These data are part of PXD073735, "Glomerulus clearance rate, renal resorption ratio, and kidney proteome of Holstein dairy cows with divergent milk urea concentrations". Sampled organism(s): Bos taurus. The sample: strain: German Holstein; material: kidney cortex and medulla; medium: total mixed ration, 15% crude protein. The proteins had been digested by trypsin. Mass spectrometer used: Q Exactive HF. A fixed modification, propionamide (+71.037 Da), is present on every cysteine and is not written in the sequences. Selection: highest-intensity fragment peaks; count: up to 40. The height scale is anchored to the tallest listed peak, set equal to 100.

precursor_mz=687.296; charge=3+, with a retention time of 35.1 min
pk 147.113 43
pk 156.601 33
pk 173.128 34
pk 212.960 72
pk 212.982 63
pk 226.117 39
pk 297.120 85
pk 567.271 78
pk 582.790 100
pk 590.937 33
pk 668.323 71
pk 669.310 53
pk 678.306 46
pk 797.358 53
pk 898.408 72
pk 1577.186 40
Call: LTSIGSDEDDETETYQEK
Confidence: 90%
Intensity explained: 35%
Backbone bonds with an ion: 5 of 17
Protein: Solute carrier family 12 member 6 (SLC12A6, F1N2X1)
Protein's organism: Bos taurus
Precursor neutral mass: 2058.866 Da
Residues whose order the peaks leave open: L1-E11, Y15-E17
Peak identities: 147.11 (y1 +K) | 567.27 (y4 +YQE) | 668.32 (y5 +T) | 797.36 (y6 +E) | 898.41 (y7 +T)